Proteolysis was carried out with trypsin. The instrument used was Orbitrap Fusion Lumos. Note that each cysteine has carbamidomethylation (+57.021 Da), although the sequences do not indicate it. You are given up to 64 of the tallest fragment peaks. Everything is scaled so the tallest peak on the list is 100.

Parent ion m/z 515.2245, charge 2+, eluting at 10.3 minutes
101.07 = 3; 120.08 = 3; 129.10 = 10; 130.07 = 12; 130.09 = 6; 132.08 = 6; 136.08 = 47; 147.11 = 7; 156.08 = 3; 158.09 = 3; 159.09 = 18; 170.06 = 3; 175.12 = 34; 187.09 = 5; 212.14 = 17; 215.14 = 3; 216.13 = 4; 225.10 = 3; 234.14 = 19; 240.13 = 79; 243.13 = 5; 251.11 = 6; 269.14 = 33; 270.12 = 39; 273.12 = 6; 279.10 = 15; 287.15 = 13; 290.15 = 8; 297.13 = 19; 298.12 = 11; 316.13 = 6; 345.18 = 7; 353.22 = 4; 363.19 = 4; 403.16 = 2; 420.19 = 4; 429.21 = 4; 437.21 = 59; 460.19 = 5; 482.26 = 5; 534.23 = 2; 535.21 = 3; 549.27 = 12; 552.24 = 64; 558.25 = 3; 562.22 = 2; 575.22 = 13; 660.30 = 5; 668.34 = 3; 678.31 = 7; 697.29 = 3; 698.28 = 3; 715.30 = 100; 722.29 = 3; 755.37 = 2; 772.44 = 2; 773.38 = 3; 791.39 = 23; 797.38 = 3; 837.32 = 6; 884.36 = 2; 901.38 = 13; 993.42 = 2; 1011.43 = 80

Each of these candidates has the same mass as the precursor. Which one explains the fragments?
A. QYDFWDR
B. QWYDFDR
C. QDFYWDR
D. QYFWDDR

Candidate B: QWYDFDR. The b and y ions that match come to 3 for A, 6 for B, 3 for C and 3 for D.

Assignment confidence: 99%
Matched peaks:
y5 715.30
y4 552.24
y3 437.21
imm(Y) 136.08
y1 175.12
b2-H2O 297.13
imm(W) 159.09
a2 287.15
y6 901.38
b4-H2O 575.22
b2-NH3 298.12
y2 290.15
y2-NH3 273.12
b6-H2O 837.32
b3-H2O 460.19
y3-NH3 420.19
y1-NH3 158.09
imm(F) 120.08
y4-NH3 535.21
a1 101.07
y5-NH3 698.28
b5-H2O 722.29
y5-H2O 697.29
y6-NH3 884.36
y4-H2O 534.23